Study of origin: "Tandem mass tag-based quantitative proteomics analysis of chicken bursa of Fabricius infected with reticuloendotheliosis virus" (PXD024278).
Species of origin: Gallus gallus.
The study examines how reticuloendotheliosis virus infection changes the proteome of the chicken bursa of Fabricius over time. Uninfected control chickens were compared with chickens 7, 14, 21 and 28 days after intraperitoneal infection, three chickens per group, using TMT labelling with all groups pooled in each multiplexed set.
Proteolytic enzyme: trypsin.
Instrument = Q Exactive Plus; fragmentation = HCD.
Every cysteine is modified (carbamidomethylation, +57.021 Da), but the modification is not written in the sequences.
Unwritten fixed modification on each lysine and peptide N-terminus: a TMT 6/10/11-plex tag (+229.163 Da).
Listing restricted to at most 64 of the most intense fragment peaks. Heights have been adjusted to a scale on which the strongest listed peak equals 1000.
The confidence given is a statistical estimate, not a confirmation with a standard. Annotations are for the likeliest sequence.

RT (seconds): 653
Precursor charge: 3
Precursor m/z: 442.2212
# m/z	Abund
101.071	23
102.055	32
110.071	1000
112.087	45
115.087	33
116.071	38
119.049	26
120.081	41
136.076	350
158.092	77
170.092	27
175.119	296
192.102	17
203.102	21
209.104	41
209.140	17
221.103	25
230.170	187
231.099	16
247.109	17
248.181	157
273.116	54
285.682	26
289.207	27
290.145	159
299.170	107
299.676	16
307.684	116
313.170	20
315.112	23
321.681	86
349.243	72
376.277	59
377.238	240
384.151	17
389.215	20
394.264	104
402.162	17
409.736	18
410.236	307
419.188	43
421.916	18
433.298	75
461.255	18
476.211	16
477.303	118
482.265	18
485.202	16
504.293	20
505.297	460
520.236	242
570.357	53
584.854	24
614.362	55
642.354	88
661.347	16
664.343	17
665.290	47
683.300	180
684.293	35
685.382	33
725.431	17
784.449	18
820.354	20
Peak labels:
mz,ion
175.119,y1
290.145,y2
419.188,y3
520.236,y4
683.300,y5
820.354,y6
377.238,b1
505.297,b2
642.354,b3
321.681,b3++
158.092,y1-NH3
273.116,y2-NH3
402.162,y3-NH3
665.290,y5-H2O
313.170,b3-NH3++
349.243,a1
477.303,a2
614.362,a3
203.102,internal TE-CO
231.099,internal TE
101.071,imm. Q
102.055,imm. E
110.071,imm. H
112.087,imm. R-NH3
120.081,imm. F
136.076,imm. Y
230.170,whole tag
Interpretation: FQHYTEDR (very high)
Monoisotopic mass: 1323.6411 Da
Explained intensity: 71%
Protein: ATP binding cassette subfamily A member 3 (ABCA3, A0A8V0Z1U4)
Observed mass: 1323.642 Da
Order not shown by the fragments: none